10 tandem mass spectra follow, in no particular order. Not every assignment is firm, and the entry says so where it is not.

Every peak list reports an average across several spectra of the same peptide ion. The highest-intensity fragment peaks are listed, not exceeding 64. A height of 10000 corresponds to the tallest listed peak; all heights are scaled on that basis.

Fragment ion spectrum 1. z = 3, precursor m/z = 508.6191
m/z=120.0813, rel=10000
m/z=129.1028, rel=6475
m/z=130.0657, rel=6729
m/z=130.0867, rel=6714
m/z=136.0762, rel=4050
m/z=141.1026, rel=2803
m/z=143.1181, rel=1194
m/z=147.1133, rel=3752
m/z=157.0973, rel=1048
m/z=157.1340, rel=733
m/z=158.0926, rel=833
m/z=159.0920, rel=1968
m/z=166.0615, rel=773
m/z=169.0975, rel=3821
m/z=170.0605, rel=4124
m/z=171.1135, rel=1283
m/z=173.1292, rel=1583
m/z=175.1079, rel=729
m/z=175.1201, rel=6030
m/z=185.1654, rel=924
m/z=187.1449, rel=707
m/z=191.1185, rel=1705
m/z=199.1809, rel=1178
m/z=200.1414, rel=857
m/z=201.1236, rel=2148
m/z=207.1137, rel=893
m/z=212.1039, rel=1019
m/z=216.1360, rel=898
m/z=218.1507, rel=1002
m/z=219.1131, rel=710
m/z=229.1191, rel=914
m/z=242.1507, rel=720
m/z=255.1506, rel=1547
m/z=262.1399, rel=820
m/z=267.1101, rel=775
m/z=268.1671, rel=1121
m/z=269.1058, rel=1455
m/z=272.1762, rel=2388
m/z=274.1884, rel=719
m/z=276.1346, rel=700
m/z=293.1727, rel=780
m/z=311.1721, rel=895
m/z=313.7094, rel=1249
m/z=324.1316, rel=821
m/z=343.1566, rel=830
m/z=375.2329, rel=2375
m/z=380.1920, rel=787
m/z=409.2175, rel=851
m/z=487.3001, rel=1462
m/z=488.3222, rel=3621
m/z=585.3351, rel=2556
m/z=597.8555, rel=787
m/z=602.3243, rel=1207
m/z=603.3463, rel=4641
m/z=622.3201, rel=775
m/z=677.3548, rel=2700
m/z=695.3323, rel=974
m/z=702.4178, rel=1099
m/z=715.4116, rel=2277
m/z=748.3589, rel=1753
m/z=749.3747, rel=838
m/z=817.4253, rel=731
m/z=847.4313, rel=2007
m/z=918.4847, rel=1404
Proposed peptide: [Formyl]-VPTPNVSVVDLTVR
Confidence: 80%
Close rivals: VPTPNVS[Formyl]VVDLTVR [5%]; other [15%]
These differ only in where the modification sits.
Species: Escherichia coli
Interpreted peaks under the best match:
175.1201: y1
274.1884: y2
375.2329: y3
488.3222: y4
603.3463: y5
702.4178: y6
158.0926: y1-NH3
585.3351: y5-H2O
293.1727: y5-H2O²⁺
207.1137: b2-H2O

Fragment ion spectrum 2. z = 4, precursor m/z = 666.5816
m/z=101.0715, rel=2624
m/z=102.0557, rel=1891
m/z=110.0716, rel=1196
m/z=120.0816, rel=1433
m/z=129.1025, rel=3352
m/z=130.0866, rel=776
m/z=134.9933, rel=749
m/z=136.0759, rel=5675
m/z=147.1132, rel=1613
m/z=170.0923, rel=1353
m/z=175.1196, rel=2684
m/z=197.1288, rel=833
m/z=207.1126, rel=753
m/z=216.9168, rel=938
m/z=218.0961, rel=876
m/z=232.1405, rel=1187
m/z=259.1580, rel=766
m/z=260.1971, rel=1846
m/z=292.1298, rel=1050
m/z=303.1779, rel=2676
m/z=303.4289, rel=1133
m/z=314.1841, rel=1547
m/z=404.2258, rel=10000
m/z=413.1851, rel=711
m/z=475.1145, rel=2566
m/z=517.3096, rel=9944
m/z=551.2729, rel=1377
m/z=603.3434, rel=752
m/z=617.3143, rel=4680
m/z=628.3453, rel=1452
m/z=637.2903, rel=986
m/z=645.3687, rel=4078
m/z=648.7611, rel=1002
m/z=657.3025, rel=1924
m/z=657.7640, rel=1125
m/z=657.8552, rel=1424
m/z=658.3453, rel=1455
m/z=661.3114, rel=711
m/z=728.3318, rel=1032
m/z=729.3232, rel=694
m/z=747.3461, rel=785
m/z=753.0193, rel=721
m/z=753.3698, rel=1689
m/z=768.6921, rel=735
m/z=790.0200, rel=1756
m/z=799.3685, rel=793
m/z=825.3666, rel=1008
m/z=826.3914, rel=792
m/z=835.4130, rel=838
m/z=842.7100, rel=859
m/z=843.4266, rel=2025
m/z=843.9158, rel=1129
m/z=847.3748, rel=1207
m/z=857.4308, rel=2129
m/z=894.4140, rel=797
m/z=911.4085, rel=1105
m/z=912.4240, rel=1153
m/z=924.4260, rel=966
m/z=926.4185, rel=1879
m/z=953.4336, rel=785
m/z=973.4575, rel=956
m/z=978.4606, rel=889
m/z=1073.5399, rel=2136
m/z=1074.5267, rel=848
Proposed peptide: SKAEAES[Hex]LYQSKYEELQITAGR
Confidence: 90%
Close rivals: none
Modified residues: a hexose on S7 | Molecular formula: C114H183N29O44 | Share of listed intensity explained: 47%
Interpreted peaks:
175.1196: y1
232.1405: y2
303.1779: y3
404.2258: y4
517.3096: y5
259.1580: y5²⁺
645.3687: y6
843.4266: y14²⁺
978.4606: b8
953.4336: b15²⁺
628.3453: y6-NH3
314.1841: y6-H2O²⁺
847.3748: b7-H2O
292.1298: int. YQ
101.0715: immonium Q
102.0557: immonium E
136.0759: immonium Y
843.9158: y14²⁺ 13C

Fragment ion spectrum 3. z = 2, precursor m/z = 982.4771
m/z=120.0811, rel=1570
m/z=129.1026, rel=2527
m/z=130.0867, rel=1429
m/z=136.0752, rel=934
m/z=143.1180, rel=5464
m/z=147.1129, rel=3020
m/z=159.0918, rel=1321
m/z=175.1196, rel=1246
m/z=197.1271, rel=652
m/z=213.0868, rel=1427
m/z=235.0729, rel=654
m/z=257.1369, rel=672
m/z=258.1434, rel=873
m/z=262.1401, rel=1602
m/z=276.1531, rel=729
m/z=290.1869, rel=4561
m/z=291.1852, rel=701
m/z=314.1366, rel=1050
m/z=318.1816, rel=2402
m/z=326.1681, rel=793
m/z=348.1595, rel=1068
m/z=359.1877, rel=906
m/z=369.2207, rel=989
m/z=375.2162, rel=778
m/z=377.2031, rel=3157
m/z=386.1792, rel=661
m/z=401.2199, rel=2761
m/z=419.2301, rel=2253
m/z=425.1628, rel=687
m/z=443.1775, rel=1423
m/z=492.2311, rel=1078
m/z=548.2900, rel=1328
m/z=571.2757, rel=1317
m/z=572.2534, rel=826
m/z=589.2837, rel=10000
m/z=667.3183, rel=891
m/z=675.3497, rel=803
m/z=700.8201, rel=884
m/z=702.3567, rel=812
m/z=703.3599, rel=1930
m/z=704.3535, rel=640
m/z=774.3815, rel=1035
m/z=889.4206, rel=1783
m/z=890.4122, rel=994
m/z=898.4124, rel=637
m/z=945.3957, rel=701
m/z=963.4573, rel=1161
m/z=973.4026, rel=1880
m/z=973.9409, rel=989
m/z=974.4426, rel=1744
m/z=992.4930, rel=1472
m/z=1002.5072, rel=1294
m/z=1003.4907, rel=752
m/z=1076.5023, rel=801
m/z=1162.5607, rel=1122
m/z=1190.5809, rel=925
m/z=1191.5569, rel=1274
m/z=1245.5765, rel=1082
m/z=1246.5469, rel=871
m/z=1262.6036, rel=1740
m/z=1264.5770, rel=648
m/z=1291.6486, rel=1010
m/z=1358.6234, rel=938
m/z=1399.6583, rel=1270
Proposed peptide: LFT[Propionyl]FHADIC[Carbamidomethyl]TLPDTEK
Confidence: 99%
Close rivals: none
Modified residues: propionylation on T3 and carbamidomethylation on C9 | Molecular formula: C89H134N20O28S | Share of listed intensity explained: 40%
Interpreted peaks:
147.1129: y1
276.1531: y2
377.2031: y3
492.2311: y4
589.2837: y5
963.4573: y8
1191.5569: y10
1399.6583: y12
702.3567: b5
1262.6036: b10
129.1026: y1-H2O
130.0867: y1-NH3
258.1434: y2-H2O
359.1877: y3-H2O
571.2757: y5-H2O
572.2534: y5-NH3
1245.5765: y11-NH3
314.1366: int. PDT
326.1681: int. LPD
443.1775: int. PDTE
120.0811: immonium F

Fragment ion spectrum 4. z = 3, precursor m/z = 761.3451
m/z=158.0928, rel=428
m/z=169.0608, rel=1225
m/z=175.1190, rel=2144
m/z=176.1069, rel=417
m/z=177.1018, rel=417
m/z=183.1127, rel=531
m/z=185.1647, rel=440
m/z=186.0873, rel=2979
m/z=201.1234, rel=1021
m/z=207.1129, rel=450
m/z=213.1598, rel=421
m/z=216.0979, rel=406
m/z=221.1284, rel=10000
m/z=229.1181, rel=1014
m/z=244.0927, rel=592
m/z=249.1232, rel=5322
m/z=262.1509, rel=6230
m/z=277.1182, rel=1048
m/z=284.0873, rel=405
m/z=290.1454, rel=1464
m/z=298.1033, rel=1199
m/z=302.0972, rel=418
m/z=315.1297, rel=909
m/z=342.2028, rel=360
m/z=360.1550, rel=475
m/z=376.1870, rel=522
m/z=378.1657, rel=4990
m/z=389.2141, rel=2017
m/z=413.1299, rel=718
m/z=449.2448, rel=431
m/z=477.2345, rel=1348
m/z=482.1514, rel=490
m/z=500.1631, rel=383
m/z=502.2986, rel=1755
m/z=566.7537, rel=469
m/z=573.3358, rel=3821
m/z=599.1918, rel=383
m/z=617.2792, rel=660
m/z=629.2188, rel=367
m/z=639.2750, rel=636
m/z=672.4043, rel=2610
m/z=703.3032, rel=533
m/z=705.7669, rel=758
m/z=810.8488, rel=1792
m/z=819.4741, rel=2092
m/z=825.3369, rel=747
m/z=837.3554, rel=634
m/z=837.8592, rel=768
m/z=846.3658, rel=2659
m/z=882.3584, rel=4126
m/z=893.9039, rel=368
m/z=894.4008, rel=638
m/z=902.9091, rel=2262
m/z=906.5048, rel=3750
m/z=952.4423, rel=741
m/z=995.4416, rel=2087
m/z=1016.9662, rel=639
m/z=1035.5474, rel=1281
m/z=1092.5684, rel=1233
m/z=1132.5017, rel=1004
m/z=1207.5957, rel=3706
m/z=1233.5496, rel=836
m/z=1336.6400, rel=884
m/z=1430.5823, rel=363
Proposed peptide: TF[Deamidated]EVLATNGDTHLGGEDFDSR
Confidence: 99%
Close rivals: none
Modified residues: deamidation on F2 | Molecular formula: C97H144N26O38 | Share of listed intensity explained: 34% | Species: Escherichia coli
Interpreted peaks:
175.1190: y1
262.1509: y2
639.2750: y5
825.3369: y7
882.3584: y8
995.4416: y9
1132.5017: y10
566.7537: y10²⁺
1233.5496: y11
617.2792: y11²⁺
703.3032: y13²⁺
810.8488: y15²⁺
846.3658: y16²⁺
902.9091: y17²⁺
952.4423: y18²⁺
1016.9662: y19²⁺
158.0928: y1-NH3
360.1550: y3-NH3
837.3554: y16-H2O²⁺
837.8592: y16-NH3²⁺
893.9039: y17-H2O²⁺
894.4008: y17-NH3²⁺
244.0927: int. GGE
284.0873: int. GED-H2O
302.0972: int. GED
342.2028: int. EVL

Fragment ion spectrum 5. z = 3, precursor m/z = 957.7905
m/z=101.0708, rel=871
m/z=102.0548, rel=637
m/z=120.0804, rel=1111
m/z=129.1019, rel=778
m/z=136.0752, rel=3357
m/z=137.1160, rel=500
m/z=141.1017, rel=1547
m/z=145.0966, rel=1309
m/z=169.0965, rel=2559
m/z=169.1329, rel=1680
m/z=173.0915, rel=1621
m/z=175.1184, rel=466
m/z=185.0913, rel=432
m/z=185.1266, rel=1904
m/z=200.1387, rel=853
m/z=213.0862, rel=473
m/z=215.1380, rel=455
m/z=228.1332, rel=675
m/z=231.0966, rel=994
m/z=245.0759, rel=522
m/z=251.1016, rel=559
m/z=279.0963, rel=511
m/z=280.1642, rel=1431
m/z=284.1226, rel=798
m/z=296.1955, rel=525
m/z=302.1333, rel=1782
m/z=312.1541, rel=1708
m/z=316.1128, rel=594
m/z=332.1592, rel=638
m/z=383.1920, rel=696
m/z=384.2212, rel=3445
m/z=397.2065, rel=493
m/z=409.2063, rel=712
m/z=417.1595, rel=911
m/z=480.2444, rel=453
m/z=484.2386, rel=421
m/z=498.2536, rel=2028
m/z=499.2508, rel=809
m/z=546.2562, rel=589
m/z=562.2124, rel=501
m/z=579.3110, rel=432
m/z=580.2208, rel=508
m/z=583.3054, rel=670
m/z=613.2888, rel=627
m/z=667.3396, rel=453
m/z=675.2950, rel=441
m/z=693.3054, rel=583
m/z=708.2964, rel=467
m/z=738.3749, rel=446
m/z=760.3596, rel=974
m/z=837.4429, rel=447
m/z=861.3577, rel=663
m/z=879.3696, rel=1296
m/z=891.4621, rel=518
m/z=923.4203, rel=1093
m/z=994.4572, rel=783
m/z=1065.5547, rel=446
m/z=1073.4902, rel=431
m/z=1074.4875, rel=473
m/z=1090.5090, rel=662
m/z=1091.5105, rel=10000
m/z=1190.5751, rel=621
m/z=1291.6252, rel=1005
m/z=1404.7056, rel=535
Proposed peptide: TAEDYLGEPVTEAVITVPAYF[Deamidated]NDAQ[Deamidated]R
Confidence: 40%
Close rivals: TAEDYLGEPVTEAVITVPAYF[Deamidated]N[Deamidated]DAQR [35%]; TAEDYLGEPVTEAVITVPAYF[Deamidated]NDAQR[Deamidated] [15%]
These differ only in where the modification sits.
Species: Escherichia coli
Interpreted peaks under the best match:
175.1184: y1
173.0915: b2
302.1333: b3
417.1595: b4
580.2208: b5
693.3054: b6
879.3696: b8
284.1226: b3-H2O
562.2124: b5-H2O
675.2950: b6-H2O
861.3577: b8-H2O
145.0966: a2
316.1128: int. AED
332.1592: int. PAY
383.1920: int. GEPV
397.2065: int. LGEP
498.2536: int. PVTEA
102.0548: immonium E
120.0804: immonium F
136.0752: immonium Y
499.2508: int. PVTEA 13C

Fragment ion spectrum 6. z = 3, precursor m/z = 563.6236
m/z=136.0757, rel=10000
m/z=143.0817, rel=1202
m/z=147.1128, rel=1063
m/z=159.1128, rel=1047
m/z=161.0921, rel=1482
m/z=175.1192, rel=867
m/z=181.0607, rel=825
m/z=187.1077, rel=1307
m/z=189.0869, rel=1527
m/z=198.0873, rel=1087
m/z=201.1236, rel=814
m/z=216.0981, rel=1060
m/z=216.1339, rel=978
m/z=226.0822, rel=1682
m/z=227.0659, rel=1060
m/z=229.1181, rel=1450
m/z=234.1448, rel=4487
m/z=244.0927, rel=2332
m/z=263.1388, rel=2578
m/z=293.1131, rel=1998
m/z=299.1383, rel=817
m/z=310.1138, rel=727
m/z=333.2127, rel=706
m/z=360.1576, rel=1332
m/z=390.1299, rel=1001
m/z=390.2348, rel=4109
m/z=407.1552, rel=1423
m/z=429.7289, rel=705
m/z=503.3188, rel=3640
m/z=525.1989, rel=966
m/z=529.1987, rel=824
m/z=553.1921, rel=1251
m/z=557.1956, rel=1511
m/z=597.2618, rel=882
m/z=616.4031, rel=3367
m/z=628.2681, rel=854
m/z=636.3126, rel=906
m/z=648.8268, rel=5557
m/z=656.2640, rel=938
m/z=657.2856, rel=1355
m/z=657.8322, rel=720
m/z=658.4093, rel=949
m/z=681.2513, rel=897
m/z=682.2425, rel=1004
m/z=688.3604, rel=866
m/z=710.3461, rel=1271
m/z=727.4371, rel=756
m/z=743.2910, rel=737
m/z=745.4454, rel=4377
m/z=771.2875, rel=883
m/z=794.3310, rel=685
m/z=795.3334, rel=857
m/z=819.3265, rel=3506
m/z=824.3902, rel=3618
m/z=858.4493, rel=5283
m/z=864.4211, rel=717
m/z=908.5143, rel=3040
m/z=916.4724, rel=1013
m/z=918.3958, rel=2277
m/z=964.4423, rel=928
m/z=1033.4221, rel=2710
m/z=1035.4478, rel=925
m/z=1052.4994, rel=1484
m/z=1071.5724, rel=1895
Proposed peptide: M[Oxidation]VKQDYYEILGVSK
Confidence: 99%
Close rivals: none
Modified residues: oxidation on M1 | Molecular formula: C76H121N17O24S | Share of listed intensity explained: 47%
Interpreted peaks:
147.1128: y1
234.1448: y2
333.2127: y3
390.2348: y4
503.3188: y5
616.4031: y6
745.4454: y7
908.5143: y8
1071.5724: y9
657.8322: y11²⁺
216.1339: y2-H2O
187.1077: y4-NH3²⁺
727.4371: y7-H2O
648.8268: y11-H2O²⁺
216.0981: int. QD-CO
244.0927: int. QD
293.1131: int. YE
407.1552: int. QDY
136.0757: immonium Y

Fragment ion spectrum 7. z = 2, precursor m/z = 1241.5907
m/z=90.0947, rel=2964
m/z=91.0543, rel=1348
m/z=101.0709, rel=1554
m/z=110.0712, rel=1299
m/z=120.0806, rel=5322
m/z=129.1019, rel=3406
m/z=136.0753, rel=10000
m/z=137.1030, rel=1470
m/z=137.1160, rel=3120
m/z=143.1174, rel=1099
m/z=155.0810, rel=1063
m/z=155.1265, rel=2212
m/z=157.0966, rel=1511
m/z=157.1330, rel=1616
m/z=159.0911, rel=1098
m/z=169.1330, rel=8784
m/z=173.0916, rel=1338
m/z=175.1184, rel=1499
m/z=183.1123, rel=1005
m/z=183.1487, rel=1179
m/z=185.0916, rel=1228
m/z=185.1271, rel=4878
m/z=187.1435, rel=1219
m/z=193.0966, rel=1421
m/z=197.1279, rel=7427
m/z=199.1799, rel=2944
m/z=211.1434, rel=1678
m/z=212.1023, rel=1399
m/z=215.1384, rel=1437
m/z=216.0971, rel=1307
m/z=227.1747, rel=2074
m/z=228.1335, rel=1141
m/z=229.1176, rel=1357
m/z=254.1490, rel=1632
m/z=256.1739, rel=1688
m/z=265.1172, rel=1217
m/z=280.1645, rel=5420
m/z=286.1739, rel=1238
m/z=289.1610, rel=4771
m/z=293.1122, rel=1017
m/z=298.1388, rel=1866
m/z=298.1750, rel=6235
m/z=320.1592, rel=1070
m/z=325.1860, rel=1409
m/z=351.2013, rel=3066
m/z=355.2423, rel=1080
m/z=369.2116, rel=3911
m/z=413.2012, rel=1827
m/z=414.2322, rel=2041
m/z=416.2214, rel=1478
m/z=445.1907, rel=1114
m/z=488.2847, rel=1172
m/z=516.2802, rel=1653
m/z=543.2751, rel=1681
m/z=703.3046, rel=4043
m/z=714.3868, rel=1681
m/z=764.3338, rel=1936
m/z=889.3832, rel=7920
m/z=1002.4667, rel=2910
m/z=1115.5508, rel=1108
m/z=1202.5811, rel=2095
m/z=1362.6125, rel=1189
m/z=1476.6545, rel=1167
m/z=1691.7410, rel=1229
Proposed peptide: IIPVTAFSQNC[Carboxymethyl]SLIWC[Carbamidomethyl]EQTR[Carboxymethyl]
Confidence: 60%
Close rivals: KGEHHGQKGFFAWFNQM[Oxidation]FNR [15%]; other [25%]
More than one sequence is compatible with the scan.
Interpreted peaks under the best match:
227.1747: b2
216.0971: y1-NH3
445.1907: y3-NH3
199.1799: a2
101.0709: immonium Q
120.0806: immonium F
159.0911: immonium W

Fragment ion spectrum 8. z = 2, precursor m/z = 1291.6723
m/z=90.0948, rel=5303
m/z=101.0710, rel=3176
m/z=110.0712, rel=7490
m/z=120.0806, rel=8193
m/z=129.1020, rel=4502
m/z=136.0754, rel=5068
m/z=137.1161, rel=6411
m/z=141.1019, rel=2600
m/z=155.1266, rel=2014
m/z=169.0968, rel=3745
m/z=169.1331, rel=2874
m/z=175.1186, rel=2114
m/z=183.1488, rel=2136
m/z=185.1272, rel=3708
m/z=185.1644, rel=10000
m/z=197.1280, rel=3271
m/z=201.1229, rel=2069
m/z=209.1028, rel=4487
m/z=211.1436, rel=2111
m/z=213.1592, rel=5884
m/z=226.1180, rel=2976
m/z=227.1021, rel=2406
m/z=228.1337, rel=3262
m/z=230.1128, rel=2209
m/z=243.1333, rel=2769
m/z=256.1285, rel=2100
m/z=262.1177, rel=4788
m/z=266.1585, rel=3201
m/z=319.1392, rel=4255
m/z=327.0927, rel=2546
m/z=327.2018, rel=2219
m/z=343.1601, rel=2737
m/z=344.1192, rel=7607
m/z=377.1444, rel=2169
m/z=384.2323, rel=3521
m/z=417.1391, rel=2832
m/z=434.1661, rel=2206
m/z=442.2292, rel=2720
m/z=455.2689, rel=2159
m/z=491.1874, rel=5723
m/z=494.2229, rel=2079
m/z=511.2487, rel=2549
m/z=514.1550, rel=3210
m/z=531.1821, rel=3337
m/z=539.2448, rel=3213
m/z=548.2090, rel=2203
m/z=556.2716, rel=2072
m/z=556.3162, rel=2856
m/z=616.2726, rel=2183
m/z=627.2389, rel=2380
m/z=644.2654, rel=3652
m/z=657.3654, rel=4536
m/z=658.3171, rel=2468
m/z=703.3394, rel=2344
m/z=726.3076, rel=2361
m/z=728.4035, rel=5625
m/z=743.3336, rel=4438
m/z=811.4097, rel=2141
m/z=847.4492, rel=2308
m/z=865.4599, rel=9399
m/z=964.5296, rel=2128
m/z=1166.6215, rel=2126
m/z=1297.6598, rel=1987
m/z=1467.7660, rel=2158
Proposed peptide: VINDNFGIIEGLMTTVHATTATQK[Label:13C(6)15N(2)]
Confidence: 99%
Close rivals: none
Modified residues: a heavy SILAC label on K24 | Molecular formula: C106[13C]6H184N28[15N]2O37S | Share of listed intensity explained: 65% | Species: Escherichia coli
Interpreted peaks:
155.1266: y1
384.2323: y3
455.2689: y4
556.3162: y5
657.3654: y6
728.4035: y7
865.4599: y8
964.5296: y9
1166.6215: y11
1297.6598: y12
1467.7660: y14
213.1592: b2
327.2018: b3
442.2292: b4
556.2716: b5
703.3394: b6
137.1161: y1-H2O
266.1585: y2-NH3
847.4492: y8-H2O
539.2448: b5-NH3
743.3336: b7-NH3
185.1644: a2
201.1229: int. TV
209.1028: int. HA
228.1337: int. IN
230.1128: int. TQ
243.1333: int. IE
262.1177: int. NF
319.1392: int. NFG
343.1601: int. IND
344.1192: int. NDN
377.1444: int. DNF
434.1661: int. DNFG
491.1874: int. NDNF
101.0710: immonium Q
110.0712: immonium H
120.0806: immonium F

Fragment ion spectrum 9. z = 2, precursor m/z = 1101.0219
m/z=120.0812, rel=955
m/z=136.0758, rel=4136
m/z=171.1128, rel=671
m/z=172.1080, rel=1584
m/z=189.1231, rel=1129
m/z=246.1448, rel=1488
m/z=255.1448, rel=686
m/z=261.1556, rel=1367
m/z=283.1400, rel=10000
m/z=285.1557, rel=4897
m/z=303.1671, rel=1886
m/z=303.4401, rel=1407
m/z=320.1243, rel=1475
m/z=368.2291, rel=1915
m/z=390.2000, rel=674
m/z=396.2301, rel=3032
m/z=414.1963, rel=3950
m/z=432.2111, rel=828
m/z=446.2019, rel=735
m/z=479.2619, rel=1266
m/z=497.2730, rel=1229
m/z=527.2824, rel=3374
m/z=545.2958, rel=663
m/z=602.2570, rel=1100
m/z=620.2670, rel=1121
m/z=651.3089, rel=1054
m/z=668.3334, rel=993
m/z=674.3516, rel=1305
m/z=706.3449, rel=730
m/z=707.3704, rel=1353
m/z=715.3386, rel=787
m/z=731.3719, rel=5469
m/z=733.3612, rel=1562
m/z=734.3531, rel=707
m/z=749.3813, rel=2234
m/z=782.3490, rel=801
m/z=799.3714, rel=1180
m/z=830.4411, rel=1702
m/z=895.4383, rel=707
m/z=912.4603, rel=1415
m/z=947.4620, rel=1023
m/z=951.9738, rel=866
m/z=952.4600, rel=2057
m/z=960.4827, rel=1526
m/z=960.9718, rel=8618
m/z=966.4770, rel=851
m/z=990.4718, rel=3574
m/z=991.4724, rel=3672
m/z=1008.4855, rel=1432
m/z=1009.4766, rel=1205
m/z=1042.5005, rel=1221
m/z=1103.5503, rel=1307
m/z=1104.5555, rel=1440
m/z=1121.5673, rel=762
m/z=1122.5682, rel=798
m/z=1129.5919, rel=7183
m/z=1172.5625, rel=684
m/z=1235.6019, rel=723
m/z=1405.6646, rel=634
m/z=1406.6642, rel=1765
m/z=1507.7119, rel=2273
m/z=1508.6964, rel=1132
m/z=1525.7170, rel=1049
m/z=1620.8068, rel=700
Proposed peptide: SSYPGQITGNMIC[Carbamyl]VGFLEGGK
Confidence: 90%
Close rivals: none
Modified residues: carbamylation on C13 | Molecular formula: C95H149N25O31S2 | Share of listed intensity explained: 14%
Interpreted peaks:
261.1556: y3
390.2000: y4
707.3704: y7
952.4600: y9
620.2670: b6
733.3612: b7
320.1243: b3-H2O
602.2570: b6-H2O
715.3386: b7-H2O
120.0812: immonium F
136.0758: immonium Y
734.3531: b7 13C

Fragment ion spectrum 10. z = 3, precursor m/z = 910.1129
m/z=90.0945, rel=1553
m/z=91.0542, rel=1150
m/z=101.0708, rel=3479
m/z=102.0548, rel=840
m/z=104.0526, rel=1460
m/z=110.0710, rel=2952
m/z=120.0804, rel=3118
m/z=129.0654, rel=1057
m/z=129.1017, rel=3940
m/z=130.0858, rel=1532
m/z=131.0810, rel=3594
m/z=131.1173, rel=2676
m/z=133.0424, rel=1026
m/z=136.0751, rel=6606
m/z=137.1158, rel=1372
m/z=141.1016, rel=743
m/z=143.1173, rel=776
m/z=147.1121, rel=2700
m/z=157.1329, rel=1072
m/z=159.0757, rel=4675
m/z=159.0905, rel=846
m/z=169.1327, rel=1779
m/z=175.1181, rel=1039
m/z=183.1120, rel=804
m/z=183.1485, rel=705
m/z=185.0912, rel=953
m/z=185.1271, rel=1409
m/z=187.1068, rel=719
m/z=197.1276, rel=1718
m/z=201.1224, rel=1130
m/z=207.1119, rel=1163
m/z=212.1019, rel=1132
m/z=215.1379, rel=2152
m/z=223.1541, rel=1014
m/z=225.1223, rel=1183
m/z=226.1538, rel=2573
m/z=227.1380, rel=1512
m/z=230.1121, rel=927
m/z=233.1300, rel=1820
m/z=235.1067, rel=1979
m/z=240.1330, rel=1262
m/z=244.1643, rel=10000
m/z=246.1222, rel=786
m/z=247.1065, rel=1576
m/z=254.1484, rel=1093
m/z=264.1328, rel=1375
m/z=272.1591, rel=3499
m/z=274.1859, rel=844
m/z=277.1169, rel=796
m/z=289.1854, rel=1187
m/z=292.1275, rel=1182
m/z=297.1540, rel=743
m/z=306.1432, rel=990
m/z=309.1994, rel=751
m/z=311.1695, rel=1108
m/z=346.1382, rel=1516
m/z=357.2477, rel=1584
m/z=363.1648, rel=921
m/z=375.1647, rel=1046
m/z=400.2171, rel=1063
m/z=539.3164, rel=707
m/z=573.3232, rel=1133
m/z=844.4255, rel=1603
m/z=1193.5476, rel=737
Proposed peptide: SALQY[Acetyl]AASVAGLM[Oxidation]ITTEC[Carbamidomethyl]MVTDLPK
Confidence: 85%
Close rivals: SALQY[Acetyl]AASVAGLMITTEC[Carbamidomethyl]M[Oxidation]VTDLPK [5%]
These differ only in where the modification sits.
Modified residues: acetylation on Y5, oxidation on M13 and carbamidomethylation on C18 | Molecular formula: C117H194N28O40S3 | Share of listed intensity explained: 50% | Species: Escherichia coli
Interpreted peaks under the best match:
147.1121: y1
244.1643: y2
357.2477: y3
573.3232: y5
1193.5476: y10
159.0757: b2
272.1591: b3
400.2171: b4
129.1017: y1-H2O
130.0858: y1-NH3
226.1538: y2-H2O
227.1380: y2-NH3
254.1484: b3-H2O
131.0810: a2
212.1019: int. AAS-H2O
230.1121: int. AAS
101.0708: immonium Q
102.0548: immonium E
104.0526: immonium M
133.0424: immonium C(cam)
136.0751: immonium Y

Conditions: The origin of the sample is Escherichia coli. For these spectra the fragmentation method was HCD.